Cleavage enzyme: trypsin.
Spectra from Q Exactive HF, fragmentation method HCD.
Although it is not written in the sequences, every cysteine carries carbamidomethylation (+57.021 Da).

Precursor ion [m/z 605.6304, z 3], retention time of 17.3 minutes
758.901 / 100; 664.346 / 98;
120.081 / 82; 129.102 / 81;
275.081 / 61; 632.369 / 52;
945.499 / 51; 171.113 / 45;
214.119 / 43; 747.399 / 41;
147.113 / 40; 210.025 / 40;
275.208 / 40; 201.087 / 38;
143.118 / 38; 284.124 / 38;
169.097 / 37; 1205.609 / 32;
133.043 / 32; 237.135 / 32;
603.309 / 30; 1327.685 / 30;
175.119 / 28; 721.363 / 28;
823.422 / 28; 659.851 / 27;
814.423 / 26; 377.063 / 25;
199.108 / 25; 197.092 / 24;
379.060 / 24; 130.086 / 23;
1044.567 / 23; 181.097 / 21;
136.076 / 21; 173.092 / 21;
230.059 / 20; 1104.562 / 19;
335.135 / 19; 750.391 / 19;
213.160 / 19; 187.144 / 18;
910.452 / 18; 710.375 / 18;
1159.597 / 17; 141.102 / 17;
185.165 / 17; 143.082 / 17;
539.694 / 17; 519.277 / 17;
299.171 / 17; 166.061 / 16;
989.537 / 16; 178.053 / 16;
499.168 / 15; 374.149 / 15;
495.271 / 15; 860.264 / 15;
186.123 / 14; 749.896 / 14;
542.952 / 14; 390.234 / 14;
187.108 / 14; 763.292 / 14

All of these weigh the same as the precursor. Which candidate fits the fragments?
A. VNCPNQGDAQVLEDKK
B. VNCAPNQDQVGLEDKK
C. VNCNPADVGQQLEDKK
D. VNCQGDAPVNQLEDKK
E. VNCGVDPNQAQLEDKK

C, namely VNCNPADVGQQLEDKK. Tally of matched b and y ions: 8 for A, 9 for B, 12 for C, 8 for D and 8 for E.

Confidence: 99%
Annotated peaks: 147.113 y1, 275.208 y2, 390.234 y3, 519.277 y4, 945.499 y8, 1044.567 y9, 1159.597 y10, 1327.685 y12, 664.346 y12^2, 721.363 y13^2, 214.119 b2, 374.149 b3, 129.102 y1-H2O, 130.086 y1-NH3, 187.108 y3-NH3^2, 197.092 b2-NH3, 186.123 a2, 284.124 int(PAD), 133.043 immonium C(cam)